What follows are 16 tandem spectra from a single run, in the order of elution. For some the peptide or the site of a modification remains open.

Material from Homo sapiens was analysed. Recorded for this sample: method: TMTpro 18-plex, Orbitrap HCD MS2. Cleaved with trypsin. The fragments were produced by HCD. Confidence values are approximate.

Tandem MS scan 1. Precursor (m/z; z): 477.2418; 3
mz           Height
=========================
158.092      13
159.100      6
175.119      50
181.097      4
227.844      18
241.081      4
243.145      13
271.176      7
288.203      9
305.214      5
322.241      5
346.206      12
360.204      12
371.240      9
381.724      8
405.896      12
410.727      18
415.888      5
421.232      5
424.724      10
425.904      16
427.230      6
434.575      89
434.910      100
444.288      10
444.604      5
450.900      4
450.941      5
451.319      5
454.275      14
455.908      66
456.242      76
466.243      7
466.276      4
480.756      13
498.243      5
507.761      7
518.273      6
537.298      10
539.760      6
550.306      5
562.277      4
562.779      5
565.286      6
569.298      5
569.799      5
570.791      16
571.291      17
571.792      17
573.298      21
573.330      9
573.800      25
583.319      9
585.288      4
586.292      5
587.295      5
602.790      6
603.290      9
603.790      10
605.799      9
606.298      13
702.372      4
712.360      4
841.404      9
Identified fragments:
158.092 → y1-NH3
175.119 → y1
271.176 → y2-NH3
288.203 → y2
305.214 → whole tag
360.204 → b3^2+
371.240 → y3-CH4SO
424.724 → b4^2+
455.908 → prec-CH4SO^3+
456.242 → prec-CH4SO^3+ iso1
498.243 → b5^2+
518.273 → y4-CH4SO
573.330 → b2-NH3
702.372 → b3-NH3
Best hit: [TMTpro]-REEEM[Oxidation]M[Oxidation]IR
Confidence: 0.90

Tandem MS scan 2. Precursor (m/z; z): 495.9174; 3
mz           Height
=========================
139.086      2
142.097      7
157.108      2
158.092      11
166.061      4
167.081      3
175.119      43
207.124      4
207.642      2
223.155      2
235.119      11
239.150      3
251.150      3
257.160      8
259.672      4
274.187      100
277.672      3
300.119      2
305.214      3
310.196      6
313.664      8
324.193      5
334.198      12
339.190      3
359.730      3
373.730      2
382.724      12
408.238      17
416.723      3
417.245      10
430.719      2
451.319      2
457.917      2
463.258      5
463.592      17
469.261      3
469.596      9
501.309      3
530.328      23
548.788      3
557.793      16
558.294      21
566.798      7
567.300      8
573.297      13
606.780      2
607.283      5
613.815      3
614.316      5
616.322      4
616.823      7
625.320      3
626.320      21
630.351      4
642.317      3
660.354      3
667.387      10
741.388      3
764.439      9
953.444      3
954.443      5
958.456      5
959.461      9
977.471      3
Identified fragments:
157.108 → y1-H2O
158.092 → y1-NH3
175.119 → y1
257.160 → y2-NH3
259.672 → b2^2+
274.187 → y2
300.119 → internal PSD
305.214 → whole tag
324.193 → b3^2+
373.730 → b4^2+
408.238 → b5-H3PO4^2+
463.258 → prec-H3PO4^3+
501.309 → b2-NH3
557.793 → b8-H3PO4^2+
558.294 → b8-H3PO4^2+ iso1
573.297 → y5
606.780 → b8^2+
630.351 → b3-NH3
642.317 → y6-H3PO4
741.388 → y7-H3PO4
Best hit: [TMTpro]-GREVS[Phospho]PSDVR
Confidence: 0.99

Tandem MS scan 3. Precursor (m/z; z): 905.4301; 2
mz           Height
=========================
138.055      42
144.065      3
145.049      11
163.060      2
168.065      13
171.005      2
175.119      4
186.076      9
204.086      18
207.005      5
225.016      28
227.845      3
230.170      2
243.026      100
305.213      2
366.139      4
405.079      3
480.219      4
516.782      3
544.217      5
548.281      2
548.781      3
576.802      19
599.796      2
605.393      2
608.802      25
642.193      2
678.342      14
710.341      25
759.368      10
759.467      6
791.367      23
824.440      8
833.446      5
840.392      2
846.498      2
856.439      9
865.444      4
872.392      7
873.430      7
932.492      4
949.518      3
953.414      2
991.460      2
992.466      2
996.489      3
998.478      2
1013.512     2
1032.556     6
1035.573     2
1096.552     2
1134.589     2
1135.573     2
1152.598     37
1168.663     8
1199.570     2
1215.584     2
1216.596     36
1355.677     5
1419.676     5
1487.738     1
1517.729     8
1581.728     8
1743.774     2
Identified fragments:
305.213 → whole tag
544.217 → b4-H3PO4
605.393 → y3
642.193 → b4
759.467 → y5
846.498 → y6
856.439 → prec-H3PO4^2+
873.430 → prec-CH4SO^2+
953.414 → b8-H3PO4
1168.663 → y9
Best hit: [Acetyl]-M[Oxidation]ERS[Phospho]PPQSPGPGK[TMTpro]
Confidence: 0.90

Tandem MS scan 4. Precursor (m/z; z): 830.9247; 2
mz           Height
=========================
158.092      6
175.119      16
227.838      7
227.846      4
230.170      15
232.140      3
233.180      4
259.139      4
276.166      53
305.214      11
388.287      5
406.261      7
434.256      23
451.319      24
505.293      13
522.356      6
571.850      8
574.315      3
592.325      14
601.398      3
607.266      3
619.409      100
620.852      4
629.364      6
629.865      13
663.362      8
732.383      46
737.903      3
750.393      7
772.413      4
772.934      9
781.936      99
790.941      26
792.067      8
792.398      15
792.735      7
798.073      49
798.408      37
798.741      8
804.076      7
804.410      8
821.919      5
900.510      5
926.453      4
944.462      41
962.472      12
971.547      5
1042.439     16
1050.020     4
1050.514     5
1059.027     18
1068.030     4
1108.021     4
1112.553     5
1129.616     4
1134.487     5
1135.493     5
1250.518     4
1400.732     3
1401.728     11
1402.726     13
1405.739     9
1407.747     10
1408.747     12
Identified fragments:
305.214 → whole tag
406.261 → a1
434.256 → b1
451.319 → y1
505.293 → b2
522.356 → y2
574.315 → b3-H2O
592.325 → b3
601.398 → y3-H2O
619.409 → y3
663.362 → b4
732.383 → b5-H3PO4
781.936 → prec-H3PO4^2+
821.919 → prec-H2O^2+
900.510 → y6-H3PO4
944.462 → b7-H3PO4
971.547 → y7-H3PO4
1042.439 → b7
1112.553 → b9-H3PO4
1129.616 → y9-H3PO4
Best hit: [TMTpro]-EASAS[Phospho]PDPAK[TMTpro]
Confidence: 0.99

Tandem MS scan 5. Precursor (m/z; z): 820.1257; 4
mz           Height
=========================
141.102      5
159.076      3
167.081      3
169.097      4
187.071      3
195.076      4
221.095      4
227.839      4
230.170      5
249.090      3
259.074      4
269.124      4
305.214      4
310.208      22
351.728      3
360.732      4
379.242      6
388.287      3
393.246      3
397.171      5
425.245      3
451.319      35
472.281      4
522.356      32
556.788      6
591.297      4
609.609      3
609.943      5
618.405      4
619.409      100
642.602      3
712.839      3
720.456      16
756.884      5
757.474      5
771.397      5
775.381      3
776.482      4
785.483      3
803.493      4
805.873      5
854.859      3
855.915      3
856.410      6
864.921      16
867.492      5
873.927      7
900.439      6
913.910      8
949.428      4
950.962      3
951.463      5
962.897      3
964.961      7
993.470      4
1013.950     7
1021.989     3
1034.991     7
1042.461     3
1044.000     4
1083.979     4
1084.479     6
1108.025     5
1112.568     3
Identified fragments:
141.102 → internal PA-CO
159.076 → internal GT
169.097 → internal PA
187.071 → internal GE
221.095 → internal M[Oxidation]T-CO
249.090 → internal M[Oxidation]T
305.214 → whole tag
310.208 → y3^2+
351.728 → y4-H2O^2+
360.732 → y4^2+
379.242 → b4-H3PO4^2+
425.245 → y5-H2O^2+
451.319 → y1
472.281 → b5-H3PO4^2+
522.356 → y2
556.788 → b6^2+
591.297 → b7-H3PO4^2+
619.409 → y3
712.839 → b9-H3PO4^2+
720.456 → y4
757.474 → b4-H3PO4
803.493 → y5-CH4SO
805.873 → b11-H3PO4^2+
854.859 → b11^2+
867.492 → y5
913.910 → b13-H3PO4^2+
949.428 → b14-H3PO4^2+
962.897 → b13^2+
1013.950 → b15-H3PO4^2+
1042.461 → b16-H3PO4^2+
1112.568 → b6
Best hit: [TMTpro]-RRAS[Phospho]WAS[Phospho]ENGETDAEGTQM[Oxidation]TPAK[TMTpro]
Confidence: 0.99

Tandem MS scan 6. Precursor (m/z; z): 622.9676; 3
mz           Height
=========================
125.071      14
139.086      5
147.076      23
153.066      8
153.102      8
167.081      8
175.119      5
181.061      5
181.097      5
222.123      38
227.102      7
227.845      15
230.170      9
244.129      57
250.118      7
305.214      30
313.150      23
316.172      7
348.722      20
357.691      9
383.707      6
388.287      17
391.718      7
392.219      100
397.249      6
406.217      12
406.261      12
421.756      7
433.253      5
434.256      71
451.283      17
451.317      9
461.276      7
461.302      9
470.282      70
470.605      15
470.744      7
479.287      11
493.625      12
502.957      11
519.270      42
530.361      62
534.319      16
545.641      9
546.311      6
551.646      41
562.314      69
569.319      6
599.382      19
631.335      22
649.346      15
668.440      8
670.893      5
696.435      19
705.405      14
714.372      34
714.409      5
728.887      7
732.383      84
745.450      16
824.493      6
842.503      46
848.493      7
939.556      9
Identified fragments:
147.076 → y1
227.102 → y2-NH3
244.129 → y2
305.214 → whole tag
313.150 → y3-H3PO4
406.261 → a1
421.756 → y5-H3PO4^2+
434.256 → b1
470.282 → y6-H3PO4^2+
470.744 → y5^2+
519.270 → y6^2+
530.361 → internal PK[TMTpro]
534.319 → a2
562.314 → b2
631.335 → b3-H2O
649.346 → b3
728.887 → b7^2+
732.383 → b4-H3PO4
745.450 → y4-H3PO4
842.503 → y5-H3PO4
939.556 → y6-H3PO4
Best hit: [TMTpro]-EQST[Phospho]PPK[TMTpro]S[Phospho]PQ
Confidence: 0.95

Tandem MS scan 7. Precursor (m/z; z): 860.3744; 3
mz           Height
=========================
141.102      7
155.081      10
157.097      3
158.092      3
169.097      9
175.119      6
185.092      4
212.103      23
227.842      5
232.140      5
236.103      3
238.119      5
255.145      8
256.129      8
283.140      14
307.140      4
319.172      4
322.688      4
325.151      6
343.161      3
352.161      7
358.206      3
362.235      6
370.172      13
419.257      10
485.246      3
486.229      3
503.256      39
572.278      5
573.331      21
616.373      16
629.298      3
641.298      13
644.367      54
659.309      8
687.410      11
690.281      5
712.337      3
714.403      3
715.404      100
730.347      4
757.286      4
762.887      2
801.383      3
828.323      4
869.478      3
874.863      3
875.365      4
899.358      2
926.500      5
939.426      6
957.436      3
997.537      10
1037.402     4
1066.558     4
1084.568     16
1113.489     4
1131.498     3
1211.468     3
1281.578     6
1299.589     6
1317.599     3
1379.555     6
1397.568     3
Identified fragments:
141.102 → internal AP-CO
155.081 → internal GP
157.097 → internal SP-CO
158.092 → y1-NH3
169.097 → internal AP
175.119 → y1
185.092 → internal SP
212.103 → internal GPG
232.140 → y2
238.119 → internal ASP-H2O
256.129 → internal ASP
283.140 → internal GPGA
319.172 → y3
343.161 → internal SPAS
362.235 → b1
370.172 → internal PGGAS
419.257 → b2
485.246 → y5-H2O
486.229 → y5-NH3
503.256 → y5
572.278 → y6-H3PO4
573.331 → b4
616.373 → a5
644.367 → b5
659.309 → y7-H3PO4
687.410 → a6
715.404 → b6
730.347 → y8-H3PO4
757.286 → y7
801.383 → y9-H3PO4
828.323 → y8
869.478 → b8
899.358 → y9
926.500 → b9
997.537 → b10
1066.558 → b11-H2O
1084.568 → b11
1397.568 → y15-H3PO4
Best hit: [TMTpro]-GGPGAAPGGASPASS[Phospho]SSAASS[Phospho]PSSGR
Confidence: 0.25
Lower-ranked matches: [TMTpro]-GGPGAAPGGASPASSSS[Phospho]AASS[Phospho]PSSGR, probability 0.25; [TMTpro]-GGPGAAPGGASPASSS[Phospho]SAASS[Phospho]PSSGR, probability 0.20; [TMTpro]-GGPGAAPGGASPAS[Phospho]SSSAASS[Phospho]PSSGR, probability 0.20
Positional isomers that this scan does not fully resolve.

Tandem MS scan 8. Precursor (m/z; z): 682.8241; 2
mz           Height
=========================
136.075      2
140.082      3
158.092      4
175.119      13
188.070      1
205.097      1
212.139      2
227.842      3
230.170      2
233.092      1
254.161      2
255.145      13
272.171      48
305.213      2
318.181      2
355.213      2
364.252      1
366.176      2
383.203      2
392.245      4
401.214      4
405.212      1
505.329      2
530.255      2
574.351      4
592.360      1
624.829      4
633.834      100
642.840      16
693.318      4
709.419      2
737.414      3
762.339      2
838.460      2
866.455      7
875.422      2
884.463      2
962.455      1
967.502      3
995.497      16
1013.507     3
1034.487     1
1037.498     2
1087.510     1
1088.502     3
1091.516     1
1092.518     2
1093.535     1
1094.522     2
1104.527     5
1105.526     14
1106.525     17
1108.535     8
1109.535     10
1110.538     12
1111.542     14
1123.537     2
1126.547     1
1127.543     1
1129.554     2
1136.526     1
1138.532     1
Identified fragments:
136.075 → imm. Y
158.092 → y1-NH3
175.119 → y1
254.161 → y2-H2O
255.145 → y2-NH3
272.171 → y2
305.213 → whole tag
364.252 → a1
383.203 → y3-H2O
392.245 → b1
401.214 → y3
505.329 → b2
530.255 → y4
574.351 → b3-H3PO4
633.834 → prec-H3PO4^2+
693.318 → y5
737.414 → b4-H3PO4
762.339 → y6-H3PO4
866.455 → b5-H3PO4
875.422 → y7-H3PO4
995.497 → b6-H3PO4
Best hit: [TMTpro]-SLS[Phospho]YEEPR
Confidence: 0.99

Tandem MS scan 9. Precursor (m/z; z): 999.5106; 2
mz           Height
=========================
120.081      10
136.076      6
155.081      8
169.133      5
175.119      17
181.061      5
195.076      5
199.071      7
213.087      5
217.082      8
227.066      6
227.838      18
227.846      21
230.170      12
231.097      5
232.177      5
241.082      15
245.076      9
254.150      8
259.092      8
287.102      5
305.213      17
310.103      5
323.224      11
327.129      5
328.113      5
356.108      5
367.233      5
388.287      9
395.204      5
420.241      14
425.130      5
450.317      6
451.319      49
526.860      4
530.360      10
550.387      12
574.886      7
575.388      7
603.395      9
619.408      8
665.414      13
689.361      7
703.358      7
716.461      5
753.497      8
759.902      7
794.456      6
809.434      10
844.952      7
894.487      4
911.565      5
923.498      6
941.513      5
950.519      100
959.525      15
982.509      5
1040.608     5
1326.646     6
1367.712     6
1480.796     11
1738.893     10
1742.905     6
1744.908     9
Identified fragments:
175.119 → y1
254.150 → internal PGV
305.213 → whole tag
367.233 → internal PGVL
420.241 → b1
753.497 → y7
911.565 → y9
950.519 → prec-H3PO4^2+
1040.608 → y10
1367.712 → y13-H3PO4
1480.796 → y14-H3PO4
Best hit: [TMTpro]-DIS[Phospho]EEESAPGVLIVR
Confidence: 0.90

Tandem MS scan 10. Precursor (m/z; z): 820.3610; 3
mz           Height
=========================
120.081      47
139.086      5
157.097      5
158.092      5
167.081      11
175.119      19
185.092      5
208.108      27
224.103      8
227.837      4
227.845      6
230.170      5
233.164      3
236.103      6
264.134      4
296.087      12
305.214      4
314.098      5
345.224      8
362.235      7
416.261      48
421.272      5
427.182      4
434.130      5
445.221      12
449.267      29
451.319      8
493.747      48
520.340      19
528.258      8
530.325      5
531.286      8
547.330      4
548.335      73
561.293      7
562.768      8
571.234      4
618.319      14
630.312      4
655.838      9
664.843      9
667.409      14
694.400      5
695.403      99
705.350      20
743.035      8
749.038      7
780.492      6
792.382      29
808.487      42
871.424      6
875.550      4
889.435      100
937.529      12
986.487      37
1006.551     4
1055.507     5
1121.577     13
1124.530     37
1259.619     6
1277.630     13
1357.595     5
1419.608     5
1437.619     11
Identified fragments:
120.081 → imm. F
157.097 → internal PS-CO
158.092 → y1-NH3
167.081 → internal PS-H2O
175.119 → y1
185.092 → internal PS
305.214 → whole tag
345.224 → y3
362.235 → b1
416.261 → y4
421.272 → a2
445.221 → y9^2+
449.267 → b2
493.747 → y10^2+
520.340 → a3
528.258 → y11-H3PO4^2+
530.325 → b3-H2O
531.286 → y5
548.335 → b3
571.234 → internal PPSSSD
618.319 → y6
667.409 → a4
695.403 → b4
705.350 → y7
780.492 → a5
792.382 → y8
808.487 → b5
871.424 → y9-H2O
889.435 → y9
937.529 → b6
986.487 → y10
1006.551 → b7-H3PO4
1055.507 → y11-H3PO4
1121.577 → b8-H3PO4
Best hit: [TMTpro]-GSVFLES[Phospho]DSS[Phospho]PPSSSDAGLR
Confidence: 0.95

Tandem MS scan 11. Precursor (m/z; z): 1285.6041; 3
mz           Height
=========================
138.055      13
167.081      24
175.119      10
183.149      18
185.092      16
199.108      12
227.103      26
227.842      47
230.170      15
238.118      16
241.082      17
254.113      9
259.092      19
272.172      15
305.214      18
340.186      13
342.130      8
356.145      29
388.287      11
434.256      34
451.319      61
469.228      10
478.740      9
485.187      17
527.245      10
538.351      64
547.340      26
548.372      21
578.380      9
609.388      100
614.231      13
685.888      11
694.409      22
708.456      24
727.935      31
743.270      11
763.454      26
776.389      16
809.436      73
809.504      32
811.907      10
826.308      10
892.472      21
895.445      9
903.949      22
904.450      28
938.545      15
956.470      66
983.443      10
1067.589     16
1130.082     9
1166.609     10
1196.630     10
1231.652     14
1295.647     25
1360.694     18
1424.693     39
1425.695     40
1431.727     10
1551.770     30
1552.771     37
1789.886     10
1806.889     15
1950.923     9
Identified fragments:
167.081 → internal PS-H2O
185.092 → internal PS
199.108 → internal EP-CO
227.103 → internal EP
241.082 → internal EE-H2O
259.092 → internal EE
305.214 → whole tag
340.186 → internal PLE
356.145 → internal EEP
434.256 → b1
451.319 → y1
469.228 → internal PLEE
485.187 → internal PEEE
538.351 → y2
547.340 → b2
609.388 → y3
614.231 → internal PEEEE
694.409 → b3
708.456 → y4
743.270 → internal PEEEEE
776.389 → y11^2+
809.436 → b4
809.504 → y5
811.907 → y12^2+
892.472 → b5-CH4SO
903.949 → y14^2+
904.450 → y14^2+ iso1
938.545 → y6
956.470 → b5
1067.589 → y7
1166.609 → b7
1196.630 → y8
1231.652 → b8-CH4SO
1295.647 → b8
1360.694 → b9-CH4SO
1424.693 → b9
1425.695 → b9 iso1
1551.770 → y11
1552.771 → y11 iso1
1806.889 → y14
1950.923 → b15-H3PO4
Best hit: [TMTpro]-ELFDM[Oxidation]PLEEPSS[Phospho]SSVPSAPEEEEETVASK[TMTpro]
Confidence: 0.25
Lower-ranked matches: [TMTpro]-ELFDM[Oxidation]PLEEPSSS[Phospho]SVPSAPEEEEETVASK[TMTpro], probability 0.25; [TMTpro]-ELFDM[Oxidation]PLEEPS[Phospho]SSSVPSAPEEEEETVASK[TMTpro], probability 0.25; [TMTpro]-ELFDM[Oxidation]PLEEPSSSS[Phospho]VPSAPEEEEETVASK[TMTpro], probability 0.20
Positional isomers that this scan does not fully resolve.

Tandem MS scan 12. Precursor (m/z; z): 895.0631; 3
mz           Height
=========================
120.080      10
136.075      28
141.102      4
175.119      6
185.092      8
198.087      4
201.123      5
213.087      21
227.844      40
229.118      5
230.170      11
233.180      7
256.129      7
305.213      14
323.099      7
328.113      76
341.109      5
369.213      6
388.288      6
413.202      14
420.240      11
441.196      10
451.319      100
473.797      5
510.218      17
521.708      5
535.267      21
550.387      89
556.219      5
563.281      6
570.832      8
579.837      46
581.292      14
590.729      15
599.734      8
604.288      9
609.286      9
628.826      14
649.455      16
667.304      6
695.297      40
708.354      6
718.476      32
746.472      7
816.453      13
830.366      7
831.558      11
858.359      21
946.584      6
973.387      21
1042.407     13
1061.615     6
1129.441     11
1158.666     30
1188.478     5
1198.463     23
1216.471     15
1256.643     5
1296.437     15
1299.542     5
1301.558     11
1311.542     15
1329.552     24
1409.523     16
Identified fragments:
136.075 → imm. Y
185.092 → internal PD-CO
201.123 → internal SL
213.087 → internal PD
229.118 → internal DI
305.213 → whole tag
328.113 → internal PDD
413.202 → internal SLPD
420.240 → b1
441.196 → internal LPDD
451.319 → y1
473.797 → y6-H3PO4^2+
535.267 → b2
550.387 → y2
579.837 → y8-H3PO4^2+
628.826 → y8^2+
649.455 → y3
667.304 → a3
695.297 → b3
718.476 → y4-H3PO4
816.453 → y4
830.366 → a4
831.558 → y5-H3PO4
858.359 → b4
946.584 → y6-H3PO4
973.387 → b5
1042.407 → b6-H3PO4
1061.615 → y7-H3PO4
1129.441 → b7-H3PO4
1158.666 → y8-H3PO4
1216.471 → b8-H3PO4
1256.643 → y8
1296.437 → b8-H2O
1329.552 → b9-H3PO4
1409.523 → b9-H2O
Best hit: [TMTpro]-DDC[Carbamidomethyl]YDS[Phospho]SSLPDDIS[Phospho]VVK[TMTpro]
Confidence: 0.95

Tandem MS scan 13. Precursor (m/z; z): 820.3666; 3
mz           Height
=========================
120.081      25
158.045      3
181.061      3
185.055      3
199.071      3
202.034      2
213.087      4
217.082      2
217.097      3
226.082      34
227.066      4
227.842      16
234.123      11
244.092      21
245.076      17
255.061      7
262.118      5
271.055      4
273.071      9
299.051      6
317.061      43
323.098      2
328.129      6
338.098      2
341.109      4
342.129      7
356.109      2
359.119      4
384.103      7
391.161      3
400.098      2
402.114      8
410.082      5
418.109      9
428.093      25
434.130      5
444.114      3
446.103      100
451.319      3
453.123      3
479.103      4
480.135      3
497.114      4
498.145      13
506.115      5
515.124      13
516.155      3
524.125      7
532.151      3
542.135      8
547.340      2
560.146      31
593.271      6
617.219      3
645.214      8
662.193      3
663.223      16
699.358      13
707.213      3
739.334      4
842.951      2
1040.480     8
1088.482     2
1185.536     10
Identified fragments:
699.358 → y6
739.334 → b4-H3PO4
1040.480 → y9
Best hit: [TMTpro]-TS[Phospho]PS[Phospho]PDSLGLPEDPC[Carbamidomethyl]LGPR
Confidence: 0.40
Lower-ranked matches: [TMTpro]-TS[Phospho]PSPDS[Phospho]LGLPEDPC[Carbamidomethyl]LGPR, probability 0.10; none of these, probability 0.50
Positional isomers that this scan does not fully resolve.

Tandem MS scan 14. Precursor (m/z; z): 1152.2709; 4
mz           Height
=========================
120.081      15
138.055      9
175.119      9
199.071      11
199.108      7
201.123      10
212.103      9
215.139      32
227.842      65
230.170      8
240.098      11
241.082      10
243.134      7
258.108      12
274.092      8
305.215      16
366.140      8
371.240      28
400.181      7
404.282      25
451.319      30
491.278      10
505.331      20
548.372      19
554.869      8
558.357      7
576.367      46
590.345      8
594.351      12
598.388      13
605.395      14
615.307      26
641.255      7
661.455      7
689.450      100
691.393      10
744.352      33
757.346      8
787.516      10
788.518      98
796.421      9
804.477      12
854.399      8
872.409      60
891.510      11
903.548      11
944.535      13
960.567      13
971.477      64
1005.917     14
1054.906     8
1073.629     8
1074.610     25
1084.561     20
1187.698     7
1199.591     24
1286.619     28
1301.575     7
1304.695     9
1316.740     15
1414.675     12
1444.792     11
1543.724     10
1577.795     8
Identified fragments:
120.081 → imm. F
215.139 → y2
240.098 → internal EQ-H2O
243.134 → internal IE
258.108 → internal EQ
305.215 → whole tag
371.240 → y3
404.282 → b1
505.331 → b2
548.372 → a3
558.357 → b3-H2O
576.367 → b3
615.307 → y5
661.455 → a4
689.450 → b4
744.352 → y6
788.518 → b5
854.399 → y7-H2O
872.409 → y7
971.477 → y8
1073.629 → b8
1084.561 → y9
1199.591 → y10
1286.619 → y11
1414.675 → y12
1543.724 → y13
Best hit: [TMTpro]-VTALVNGNIEQM[Oxidation]GNGFQDLQDDS[Phospho]SEEQSDIVQEEDRPV
Confidence: 0.45
Lower-ranked matches: [TMTpro]-VTALVNGNIEQM[Oxidation]GNGFQDLQDDSS[Phospho]EEQSDIVQEEDRPV, probability 0.45
Positional isomers that this scan does not fully resolve.

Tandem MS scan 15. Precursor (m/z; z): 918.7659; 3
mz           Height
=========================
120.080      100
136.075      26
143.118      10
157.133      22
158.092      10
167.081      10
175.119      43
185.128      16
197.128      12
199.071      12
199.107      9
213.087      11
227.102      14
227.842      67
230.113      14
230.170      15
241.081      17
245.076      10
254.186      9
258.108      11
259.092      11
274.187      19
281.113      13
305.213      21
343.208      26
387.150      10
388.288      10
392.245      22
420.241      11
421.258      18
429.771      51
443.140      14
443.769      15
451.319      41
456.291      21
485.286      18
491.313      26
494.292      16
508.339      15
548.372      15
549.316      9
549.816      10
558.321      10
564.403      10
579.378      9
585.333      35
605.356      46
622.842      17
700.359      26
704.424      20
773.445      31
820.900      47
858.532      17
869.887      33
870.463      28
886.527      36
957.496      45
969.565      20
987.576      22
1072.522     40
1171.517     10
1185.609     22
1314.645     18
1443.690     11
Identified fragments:
158.092 → y1-NH3
175.119 → y1
274.187 → y2
305.213 → whole tag
343.208 → y3-H3PO4
387.150 → internal QEE
392.245 → b1
456.291 → y4-H3PO4
491.313 → b2
585.333 → y5-H3PO4
605.356 → b3
700.359 → y6-H3PO4
704.424 → b4
773.445 → b5-H3PO4
870.463 → y8-H3PO4
886.527 → b6-H3PO4
957.496 → y9-H3PO4
987.576 → b7-H3PO4
1072.522 → y10-H3PO4
1185.609 → y11-H3PO4
1314.645 → y12-H3PO4
1443.690 → y13-H3PO4
Best hit: [TMTpro]-SVNVS[Phospho]LTQEELDSGLDELS[Phospho]VR
Confidence: 0.99

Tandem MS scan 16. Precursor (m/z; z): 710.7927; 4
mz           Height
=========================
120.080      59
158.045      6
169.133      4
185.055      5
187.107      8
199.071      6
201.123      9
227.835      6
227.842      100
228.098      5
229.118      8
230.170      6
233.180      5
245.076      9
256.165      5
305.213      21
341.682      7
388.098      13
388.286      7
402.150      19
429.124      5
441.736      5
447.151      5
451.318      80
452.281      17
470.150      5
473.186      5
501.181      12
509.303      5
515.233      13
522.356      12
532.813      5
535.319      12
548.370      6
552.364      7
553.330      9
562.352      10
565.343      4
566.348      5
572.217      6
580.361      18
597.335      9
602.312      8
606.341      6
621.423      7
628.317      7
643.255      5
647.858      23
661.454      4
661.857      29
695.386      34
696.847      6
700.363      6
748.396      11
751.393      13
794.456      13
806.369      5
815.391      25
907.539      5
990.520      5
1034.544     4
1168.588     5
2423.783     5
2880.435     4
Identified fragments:
120.080 → imm. F
305.213 → whole tag
451.318 → y1
452.281 → b1
535.319 → b2-H2O
553.330 → b2
562.352 → y2-H2O
580.361 → y2
695.386 → y3
700.363 → b3
751.393 → b4-CH4SO
815.391 → b4
Best hit: [TMTpro]-FTM[Oxidation]DLDS[Phospho]DEDFS[Phospho]DFDEK[TMTpro]
Confidence: 0.90